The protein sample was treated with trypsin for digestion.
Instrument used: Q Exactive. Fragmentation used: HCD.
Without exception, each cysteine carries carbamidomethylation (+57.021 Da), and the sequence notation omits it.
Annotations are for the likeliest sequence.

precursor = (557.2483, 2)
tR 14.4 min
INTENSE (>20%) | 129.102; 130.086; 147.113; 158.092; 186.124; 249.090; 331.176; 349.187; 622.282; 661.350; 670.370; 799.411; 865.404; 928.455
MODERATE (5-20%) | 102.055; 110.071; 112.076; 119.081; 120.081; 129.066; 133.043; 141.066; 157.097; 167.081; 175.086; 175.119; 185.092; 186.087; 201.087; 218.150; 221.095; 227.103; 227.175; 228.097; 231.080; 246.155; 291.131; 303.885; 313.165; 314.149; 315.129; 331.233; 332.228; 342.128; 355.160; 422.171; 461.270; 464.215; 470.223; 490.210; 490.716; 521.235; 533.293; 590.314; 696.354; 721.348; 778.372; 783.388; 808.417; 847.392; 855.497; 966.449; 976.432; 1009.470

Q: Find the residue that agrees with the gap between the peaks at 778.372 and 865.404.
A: Spacing 87.032 -> serine (S), residue mass 87.032.

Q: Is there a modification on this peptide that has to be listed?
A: Yes. Modification list: oxidation on M1 and oxidation on W9.

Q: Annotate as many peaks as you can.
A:
- y1-H2O+, 129.10
- y1-NH3+, 130.09
- y1+, 147.11
- b2-CH4SO+, 185.09
- a2+, 221.10
- b2-H2O+, 231.08
- b2+, 249.09
- y2-H2O+, 331.18
- y2+, 349.19
- y3+, 464.22
- y4+, 521.24
- y5+, 622.28
- y6+, 721.35
- y7+, 778.37
- y8-H2O+, 847.39
- y8+, 865.40
- y9+, 966.45

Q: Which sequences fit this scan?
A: M[+15.9949]TSGVTGDW[+15.9949]K
Confidence: 90%